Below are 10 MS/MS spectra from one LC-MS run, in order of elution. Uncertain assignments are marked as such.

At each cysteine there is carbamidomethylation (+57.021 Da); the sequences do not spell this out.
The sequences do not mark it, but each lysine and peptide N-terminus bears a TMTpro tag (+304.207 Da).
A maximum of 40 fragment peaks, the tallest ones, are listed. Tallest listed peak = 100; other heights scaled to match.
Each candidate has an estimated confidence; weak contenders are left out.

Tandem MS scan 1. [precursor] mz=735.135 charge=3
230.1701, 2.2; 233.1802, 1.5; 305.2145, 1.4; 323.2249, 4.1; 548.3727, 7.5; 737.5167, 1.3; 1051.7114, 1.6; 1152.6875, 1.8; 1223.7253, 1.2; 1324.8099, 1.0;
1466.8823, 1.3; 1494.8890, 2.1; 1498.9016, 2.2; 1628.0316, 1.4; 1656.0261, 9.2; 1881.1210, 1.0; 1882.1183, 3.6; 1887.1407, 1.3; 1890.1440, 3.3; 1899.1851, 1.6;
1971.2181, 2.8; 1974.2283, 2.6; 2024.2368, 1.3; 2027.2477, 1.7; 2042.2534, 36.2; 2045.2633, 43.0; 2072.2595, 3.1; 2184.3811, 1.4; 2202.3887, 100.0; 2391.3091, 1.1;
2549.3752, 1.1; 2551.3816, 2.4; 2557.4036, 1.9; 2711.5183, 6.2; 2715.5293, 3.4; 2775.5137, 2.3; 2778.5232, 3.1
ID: KAASGEAKPK [highly likely, 90%]
PTMs: only the fixed ones
Theoretical neutral mass: 2202.3842 Da
Explained intensity: 11%
Bonds covered: 5 of 9
Ions assigned: b8 1656.0261, y2 548.3727, b6 1152.6875, y4 1051.7114, whole tag 305.2145, a8 1628.0316, y9 1466.8823, b1 737.5167, b7 1223.7253, y7 1324.8099

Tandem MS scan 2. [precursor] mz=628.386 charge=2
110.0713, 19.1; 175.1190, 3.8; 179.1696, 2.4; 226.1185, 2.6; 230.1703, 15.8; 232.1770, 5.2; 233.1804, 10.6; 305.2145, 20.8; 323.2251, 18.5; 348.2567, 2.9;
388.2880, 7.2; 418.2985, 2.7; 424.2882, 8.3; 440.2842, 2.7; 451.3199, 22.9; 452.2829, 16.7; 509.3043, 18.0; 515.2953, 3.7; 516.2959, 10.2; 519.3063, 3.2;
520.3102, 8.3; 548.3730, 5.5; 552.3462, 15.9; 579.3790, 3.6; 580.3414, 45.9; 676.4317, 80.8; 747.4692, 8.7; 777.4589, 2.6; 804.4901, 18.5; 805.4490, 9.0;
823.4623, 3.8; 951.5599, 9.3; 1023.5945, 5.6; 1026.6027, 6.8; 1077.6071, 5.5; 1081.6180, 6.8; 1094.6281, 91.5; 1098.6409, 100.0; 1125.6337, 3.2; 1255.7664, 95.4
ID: FAGPAGK [about even, 60%] or AFGPAGK [less likely, 15%]
The peaks leave doubt about the order of one residue pair.
Ions assigned under the best match: parent 1255.7664, y4 676.4317, b3 580.3414, y1 451.3199, whole tag 305.2145, y6 804.4901, b1 452.2829, a3 552.3462, b6 805.4490, a1 424.2882, y3 579.3790, a6 777.4589, internal AGP 226.1185

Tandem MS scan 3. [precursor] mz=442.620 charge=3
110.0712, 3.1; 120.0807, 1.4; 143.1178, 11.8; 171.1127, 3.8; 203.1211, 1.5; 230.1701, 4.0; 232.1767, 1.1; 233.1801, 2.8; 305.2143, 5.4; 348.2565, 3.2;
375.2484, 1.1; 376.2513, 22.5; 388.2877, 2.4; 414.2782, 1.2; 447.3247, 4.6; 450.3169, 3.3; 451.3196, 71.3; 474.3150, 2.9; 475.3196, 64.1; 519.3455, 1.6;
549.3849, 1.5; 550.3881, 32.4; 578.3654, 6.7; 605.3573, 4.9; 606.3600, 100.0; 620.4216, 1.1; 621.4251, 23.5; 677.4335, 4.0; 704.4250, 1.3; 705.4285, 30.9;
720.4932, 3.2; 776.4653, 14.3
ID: AVMVAVK [almost certain, 99%]
PTMs: only the fixed ones
Theoretical neutral mass: 1324.8398 Da
Explained intensity: 92%
Bonds covered: 6 of 6
From protein: Isoleucine--tRNA ligase, cytoplasmic (Iars1, F1LS86)
Ions assigned: b3 606.3600, y1 451.3196, b2 475.3196, y2 550.3881, b4 705.4285, y3 621.4251, b1 376.2513, b5 776.4653, internal VA-CO 143.1178, a3 578.3654, whole tag 305.2143, a2 447.3247, a4 677.4335, internal VA 171.1127, y4 720.4932, a1 348.2565

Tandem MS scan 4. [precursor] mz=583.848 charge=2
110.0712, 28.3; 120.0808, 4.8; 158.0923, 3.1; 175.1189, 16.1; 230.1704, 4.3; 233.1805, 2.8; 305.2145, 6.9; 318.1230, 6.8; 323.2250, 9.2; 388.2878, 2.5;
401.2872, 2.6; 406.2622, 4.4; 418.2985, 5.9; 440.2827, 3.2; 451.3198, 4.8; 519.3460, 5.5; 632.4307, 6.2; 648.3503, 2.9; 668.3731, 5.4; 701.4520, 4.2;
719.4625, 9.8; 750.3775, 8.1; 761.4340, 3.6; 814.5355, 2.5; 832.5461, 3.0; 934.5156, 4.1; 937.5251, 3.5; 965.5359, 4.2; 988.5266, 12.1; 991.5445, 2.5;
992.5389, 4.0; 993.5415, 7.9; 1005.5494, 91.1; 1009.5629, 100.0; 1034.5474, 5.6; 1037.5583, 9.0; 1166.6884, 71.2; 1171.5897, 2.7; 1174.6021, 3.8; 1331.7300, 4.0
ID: TLLSLCR [highly likely, 90%]
PTMs: only the fixed ones
Theoretical neutral mass: 1165.6814 Da
Explained intensity: 30%
Bonds covered: 6 of 6
From protein: Ankyrin repeat and SOCS box protein 1 (Asb1, A0A8I5ZYZ6)
Ions assigned: parent 1166.6884, y1 175.1189, b4 719.4625, whole tag 305.2145, y2-NH3 318.1230, b3 632.4307, b2 519.3460, b1 406.2622, b4-H2O 701.4520, y6 761.4340, y1-NH3 158.0923, b5 832.5461, y5 648.3503, b5-H2O 814.5355

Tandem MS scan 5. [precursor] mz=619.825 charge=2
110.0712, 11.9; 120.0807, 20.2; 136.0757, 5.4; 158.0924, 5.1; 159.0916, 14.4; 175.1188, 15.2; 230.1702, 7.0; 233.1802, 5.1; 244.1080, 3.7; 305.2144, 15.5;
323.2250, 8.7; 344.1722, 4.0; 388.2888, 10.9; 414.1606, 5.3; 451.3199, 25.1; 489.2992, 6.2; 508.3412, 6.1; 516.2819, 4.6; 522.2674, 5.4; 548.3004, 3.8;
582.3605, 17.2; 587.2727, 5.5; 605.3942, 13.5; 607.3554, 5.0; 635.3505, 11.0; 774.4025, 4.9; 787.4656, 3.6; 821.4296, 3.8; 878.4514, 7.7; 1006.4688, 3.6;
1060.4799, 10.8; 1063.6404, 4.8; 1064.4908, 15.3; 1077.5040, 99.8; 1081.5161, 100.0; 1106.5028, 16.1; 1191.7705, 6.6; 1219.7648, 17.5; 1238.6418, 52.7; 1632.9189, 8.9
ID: CGIWGWR [highly likely, 90%]
PTMs: only the fixed ones
Theoretical neutral mass: 1237.6351 Da
Explained intensity: 25%
Bonds covered: 6 of 6
From protein: Ankyrin repeat domain 13 family, member D (Predicted) (Ankrd13d, A6HYX0)
Ions assigned: parent 1238.6418, whole tag 305.2144, y1 175.1188, immonium W 159.0916, b3 635.3505, b5 878.4514, y4-NH3 587.2727, b2 522.2674, y1-NH3 158.0924, a3 607.3554, y6 774.4025, y2-NH3 344.1722, b4 821.4296

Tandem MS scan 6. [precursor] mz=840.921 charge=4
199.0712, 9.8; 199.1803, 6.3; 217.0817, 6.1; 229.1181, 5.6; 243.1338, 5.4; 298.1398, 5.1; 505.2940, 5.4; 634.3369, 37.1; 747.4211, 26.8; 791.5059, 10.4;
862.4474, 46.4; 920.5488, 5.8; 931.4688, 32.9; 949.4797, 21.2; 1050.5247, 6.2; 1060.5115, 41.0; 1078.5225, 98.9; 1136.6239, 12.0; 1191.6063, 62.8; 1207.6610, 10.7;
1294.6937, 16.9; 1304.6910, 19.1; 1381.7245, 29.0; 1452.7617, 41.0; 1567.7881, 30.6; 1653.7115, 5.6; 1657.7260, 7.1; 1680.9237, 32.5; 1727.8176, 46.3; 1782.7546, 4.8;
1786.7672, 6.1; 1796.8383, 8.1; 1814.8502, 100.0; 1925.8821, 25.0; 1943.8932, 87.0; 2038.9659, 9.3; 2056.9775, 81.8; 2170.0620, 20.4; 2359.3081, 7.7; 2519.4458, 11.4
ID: EAELDSELIIESCDASSASEESPKR [almost certain, 99%]
PTMs: only the fixed ones
Theoretical neutral mass: 3359.6536 Da
Explained intensity: 92%
Bonds covered: 19 of 24
From protein: Reticulon-1 (Rtn1, Q64548)
Ions assigned: y14 1814.8502, b7 1078.5225, y15 1943.8932, y16 2056.9775, b8 1191.6063, b5 862.4474, y13 1727.8176, b7-H2O 1060.5115, y11 1452.7617, b3 634.3369, b6-H2O 931.4688, y12 1567.7881, y10 1381.7245, b4 747.4211, y15-H2O 1925.8821, b6 949.4797, y17 2170.0620, b9 1304.6910, y9 1294.6937, y7 1136.6239, y8 1207.6610, y4 791.5059, internal SE-H2O 199.0712, y16-H2O 2038.9659, y14-H2O 1796.8383, a7 1050.5247, internal SE 217.0817, y5 920.5488, internal LD 229.1181, b2 505.2940, internal EL 243.1338

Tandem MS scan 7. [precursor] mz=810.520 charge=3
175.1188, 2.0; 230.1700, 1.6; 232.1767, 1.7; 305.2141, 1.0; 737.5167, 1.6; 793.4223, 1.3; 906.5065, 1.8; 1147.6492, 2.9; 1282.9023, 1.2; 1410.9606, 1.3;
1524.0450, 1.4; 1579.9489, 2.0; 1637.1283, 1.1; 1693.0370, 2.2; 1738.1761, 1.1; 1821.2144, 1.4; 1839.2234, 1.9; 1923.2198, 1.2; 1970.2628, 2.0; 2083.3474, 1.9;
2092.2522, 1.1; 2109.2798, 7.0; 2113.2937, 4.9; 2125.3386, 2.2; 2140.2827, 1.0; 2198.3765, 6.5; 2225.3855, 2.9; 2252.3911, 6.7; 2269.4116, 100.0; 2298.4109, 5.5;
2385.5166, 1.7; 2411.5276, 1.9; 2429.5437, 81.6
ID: KLKGAILTTMLATR [highly likely, 90%]
PTMs: only the fixed ones
Theoretical neutral mass: 2428.5385 Da
Explained intensity: 43%
Bonds covered: 11 of 13
Ions assigned: parent 2429.5437, y11 1147.6492, y13 1693.0370, y1 175.1188, b10 1970.2628, y12 1579.9489, b11 2083.3474, b9 1839.2234, y8 906.5065, b1 737.5167, b9-H2O 1821.2144, b6 1524.0450, y7 793.4223, b5 1410.9606, b3 1282.9023, b7 1637.1283, b8 1738.1761, whole tag 305.2141

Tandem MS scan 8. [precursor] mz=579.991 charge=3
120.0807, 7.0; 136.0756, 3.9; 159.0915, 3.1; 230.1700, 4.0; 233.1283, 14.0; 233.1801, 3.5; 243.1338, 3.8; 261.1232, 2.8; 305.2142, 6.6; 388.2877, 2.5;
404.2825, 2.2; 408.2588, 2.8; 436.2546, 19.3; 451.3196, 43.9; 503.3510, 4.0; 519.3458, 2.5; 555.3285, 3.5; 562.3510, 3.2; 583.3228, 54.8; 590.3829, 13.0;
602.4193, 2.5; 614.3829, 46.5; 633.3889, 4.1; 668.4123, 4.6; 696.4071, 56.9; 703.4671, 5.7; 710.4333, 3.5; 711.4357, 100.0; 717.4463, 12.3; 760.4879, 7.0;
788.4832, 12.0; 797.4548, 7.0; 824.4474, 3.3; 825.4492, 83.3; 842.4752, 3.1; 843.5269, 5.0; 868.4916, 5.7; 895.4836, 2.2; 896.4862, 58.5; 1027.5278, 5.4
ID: MFLEAMPYK [almost certain, 99%]
PTMs: only the fixed ones
Theoretical neutral mass: 1736.9491 Da
Explained intensity: 85%
Bonds covered: 8 of 8
From protein: RAB guanine nucleotide exchange factor 1 (Rabgef1, A0A8I6ABA8)
Ions assigned: y3 711.4357, b4 825.4492, b5 896.4862, b3 696.4071, b2 583.3228, y2 614.3829, y1 451.3196, b1 436.2546, internal PY-CO 233.1283, immonium F 120.0807, a4 797.4548, whole tag 305.2142, a5 868.4916, b6 1027.5278, a3 668.4123, immonium Y 136.0756, internal LE 243.1338, a2 555.3285, y4 842.4752, internal PY 261.1232, a1 408.2588

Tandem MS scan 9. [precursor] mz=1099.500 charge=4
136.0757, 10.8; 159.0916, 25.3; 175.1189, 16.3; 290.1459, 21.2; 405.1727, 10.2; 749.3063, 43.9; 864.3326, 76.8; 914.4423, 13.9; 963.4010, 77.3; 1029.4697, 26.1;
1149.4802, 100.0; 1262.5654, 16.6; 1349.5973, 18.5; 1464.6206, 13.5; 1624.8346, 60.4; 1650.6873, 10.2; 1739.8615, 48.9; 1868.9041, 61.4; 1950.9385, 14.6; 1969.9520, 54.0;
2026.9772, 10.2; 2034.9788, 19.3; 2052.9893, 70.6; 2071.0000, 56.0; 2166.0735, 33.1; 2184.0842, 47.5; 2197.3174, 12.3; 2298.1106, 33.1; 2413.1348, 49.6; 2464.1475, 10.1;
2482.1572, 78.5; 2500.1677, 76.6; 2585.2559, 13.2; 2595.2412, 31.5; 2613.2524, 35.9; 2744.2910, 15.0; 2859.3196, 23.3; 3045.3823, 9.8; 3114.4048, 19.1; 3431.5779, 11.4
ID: TETYDDYKDETTIDDSIMDADSLWVDTQDDDR [almost certain, 99%]
PTMs: only the fixed ones
Theoretical neutral mass: 4393.9677 Da
Explained intensity: 66%
Bonds covered: 19 of 31
From protein: Microtubule-associated protein 2 (Map2, P15146)
Ions assigned: y9 1149.4802, y8 963.4010, y7 864.3326, b12-H2O 2052.9893, b10 1868.9041, b8 1624.8346, b12 2071.0000, b11 1969.9520, b9 1739.8615, b13 2184.0842, y6 749.3063, b13-H2O 2166.0735, b6 1029.4697, immonium W 159.0916, y2 290.1459, y11 1349.5973, y10 1262.5654, y1 175.1189, b5 914.4423, y12 1464.6206, immonium Y 136.0757, y3 405.1727, y14 1650.6873

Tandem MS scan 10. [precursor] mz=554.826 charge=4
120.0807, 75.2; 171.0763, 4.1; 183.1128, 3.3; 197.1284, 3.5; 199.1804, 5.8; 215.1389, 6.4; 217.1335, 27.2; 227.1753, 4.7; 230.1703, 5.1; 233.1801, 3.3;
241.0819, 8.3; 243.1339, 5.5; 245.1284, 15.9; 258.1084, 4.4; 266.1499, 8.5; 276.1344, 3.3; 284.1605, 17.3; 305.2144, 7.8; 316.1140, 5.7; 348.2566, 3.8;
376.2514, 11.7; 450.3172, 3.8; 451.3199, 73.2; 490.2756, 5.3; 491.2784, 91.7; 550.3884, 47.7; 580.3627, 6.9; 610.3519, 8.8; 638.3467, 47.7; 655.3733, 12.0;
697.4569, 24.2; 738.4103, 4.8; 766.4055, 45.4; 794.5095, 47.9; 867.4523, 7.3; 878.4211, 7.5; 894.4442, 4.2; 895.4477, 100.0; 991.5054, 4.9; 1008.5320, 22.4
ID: ADFQEIISTLPFVK [almost certain, 99%]
PTMs: only the fixed ones
Theoretical neutral mass: 2215.2750 Da
Explained intensity: 89%
Bonds covered: 10 of 13
From protein: Protein TANC1 (Tanc1, Q6F6B3)
Ions assigned: b5 895.4477, b2 491.2784, immonium F 120.0807, y1 451.3199, y4 794.5095, y2 550.3884, b3 638.3467, b4 766.4055, internal PF-CO 217.1335, y3 697.4569, b6 1008.5320, internal PF 245.1284, b1 376.2514, a3 610.3519, whole tag 305.2144, b5-NH3 878.4211, a5 867.4523, internal TL 215.1389, internal II-CO 199.1804, internal EI 243.1339, b6-NH3 991.5054, a4 738.4103, internal II 227.1753, internal QE 258.1084, a1 348.2566, internal TL-H2O 197.1284, internal FQ 276.1344

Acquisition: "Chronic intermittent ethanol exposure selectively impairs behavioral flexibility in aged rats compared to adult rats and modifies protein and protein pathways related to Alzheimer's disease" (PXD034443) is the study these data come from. Source organism: Rattus norvegicus. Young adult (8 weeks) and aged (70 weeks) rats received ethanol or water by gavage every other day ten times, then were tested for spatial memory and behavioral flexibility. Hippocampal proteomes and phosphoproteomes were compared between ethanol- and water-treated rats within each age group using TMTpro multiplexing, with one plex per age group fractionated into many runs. Experimental condition: material: hippocampus; time: aged (70 weeks old at start); tmt mix: ethanol gavage and water gavage rats; fraction: 5. Enzymatic digestion was performed using trypsin. Instrument: Q Exactive HF.